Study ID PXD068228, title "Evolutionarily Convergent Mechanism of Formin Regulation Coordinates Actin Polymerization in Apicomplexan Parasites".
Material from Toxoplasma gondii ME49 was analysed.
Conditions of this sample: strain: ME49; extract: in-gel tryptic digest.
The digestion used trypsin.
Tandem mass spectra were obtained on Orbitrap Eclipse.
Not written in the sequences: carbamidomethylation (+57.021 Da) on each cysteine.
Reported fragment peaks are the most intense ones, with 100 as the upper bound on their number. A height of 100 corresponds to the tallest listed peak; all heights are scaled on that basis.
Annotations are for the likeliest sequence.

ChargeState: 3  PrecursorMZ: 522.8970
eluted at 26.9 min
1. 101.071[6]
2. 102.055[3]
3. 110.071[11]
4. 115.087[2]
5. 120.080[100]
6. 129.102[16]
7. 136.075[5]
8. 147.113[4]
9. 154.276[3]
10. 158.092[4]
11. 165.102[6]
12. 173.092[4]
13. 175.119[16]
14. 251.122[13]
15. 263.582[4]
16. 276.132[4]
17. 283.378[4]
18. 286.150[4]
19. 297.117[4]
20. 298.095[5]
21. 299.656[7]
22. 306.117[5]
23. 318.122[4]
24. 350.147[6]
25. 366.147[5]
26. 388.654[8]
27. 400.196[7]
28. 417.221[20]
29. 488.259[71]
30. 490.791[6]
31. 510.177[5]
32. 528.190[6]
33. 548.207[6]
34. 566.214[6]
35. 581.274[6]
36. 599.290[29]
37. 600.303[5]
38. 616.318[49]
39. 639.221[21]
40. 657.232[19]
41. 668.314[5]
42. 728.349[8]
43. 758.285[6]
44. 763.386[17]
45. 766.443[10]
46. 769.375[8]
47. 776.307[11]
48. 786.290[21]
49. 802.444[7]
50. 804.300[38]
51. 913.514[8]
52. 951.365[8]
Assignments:
175.12: y1
417.22: y3
488.26: y4
616.32: y5
763.39: y6
528.19: b4
657.23: b5
804.30: b6
951.37: b7
158.09: y1-NH3
286.15: y2-NH3
400.20: y3-NH3
599.29: y5-NH3
350.15: b3-H2O
510.18: b4-H2O
639.22: b5-H2O
786.29: b6-H2O
102.06: a1
776.31: a6
298.10: int HC
101.07: immonium Q
110.07: immonium H
120.08: immonium F
ID: ETHCEFFQANQR - 0.99
Modified residues: only the fixed ones | Theoretical neutral mass: 1565.6681 Da | Precursor error: +0.7 ppm | Share of listed intensity explained: 73% | Cleavages seen: 7 of 11 | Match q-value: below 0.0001 | Source protein: Bacterial alpha-2-macroglobulin MG10 domain-containing protein (TGME49_288000, S8EWM8) | Position in protein: 1507-1518 | Taxon: Toxoplasma gondii | Precursor neutral mass: 1565.669 Da | Order not shown by the fragments: E1-C4, N10-Q11